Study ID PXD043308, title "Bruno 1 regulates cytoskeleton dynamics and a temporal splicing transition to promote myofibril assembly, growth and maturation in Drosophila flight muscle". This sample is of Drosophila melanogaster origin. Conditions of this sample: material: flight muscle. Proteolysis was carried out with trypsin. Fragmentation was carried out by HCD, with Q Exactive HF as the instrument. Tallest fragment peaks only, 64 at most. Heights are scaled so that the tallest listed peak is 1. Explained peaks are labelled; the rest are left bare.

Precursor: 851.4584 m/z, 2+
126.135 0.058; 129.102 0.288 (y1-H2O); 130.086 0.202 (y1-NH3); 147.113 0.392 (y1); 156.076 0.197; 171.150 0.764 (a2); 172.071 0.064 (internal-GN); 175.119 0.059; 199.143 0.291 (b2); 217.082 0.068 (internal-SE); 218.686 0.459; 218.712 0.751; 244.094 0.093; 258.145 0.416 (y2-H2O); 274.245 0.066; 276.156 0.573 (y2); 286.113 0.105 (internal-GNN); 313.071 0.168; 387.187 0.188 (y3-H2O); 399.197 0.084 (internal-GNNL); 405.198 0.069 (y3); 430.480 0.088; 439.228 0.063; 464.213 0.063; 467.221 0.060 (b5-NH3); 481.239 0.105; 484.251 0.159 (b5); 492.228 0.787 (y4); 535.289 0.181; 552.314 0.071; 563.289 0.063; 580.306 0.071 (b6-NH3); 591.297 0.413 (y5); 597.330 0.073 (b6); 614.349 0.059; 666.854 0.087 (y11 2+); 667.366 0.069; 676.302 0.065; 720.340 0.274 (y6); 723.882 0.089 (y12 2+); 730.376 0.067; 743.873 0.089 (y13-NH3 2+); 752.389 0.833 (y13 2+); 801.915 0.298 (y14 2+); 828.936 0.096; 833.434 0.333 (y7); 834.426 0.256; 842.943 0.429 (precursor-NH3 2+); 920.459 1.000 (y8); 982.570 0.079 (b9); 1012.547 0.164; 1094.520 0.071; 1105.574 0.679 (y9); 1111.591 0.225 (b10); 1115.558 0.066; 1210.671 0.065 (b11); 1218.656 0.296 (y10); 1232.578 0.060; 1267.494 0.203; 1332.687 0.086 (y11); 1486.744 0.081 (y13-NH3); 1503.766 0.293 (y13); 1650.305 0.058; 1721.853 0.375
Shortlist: {"VVGNNLK(cam)SLEVSEEK": "fairly confident"}
Modifications: carbamidomethylation on K7 | Chemical formula: C72H124N20O27 | Calculated mass: 1700.8945 Da | Error: +4.6 ppm | Intensity explained: 72% | Observed mass: 1700.902 Da | Order not shown by the fragments: none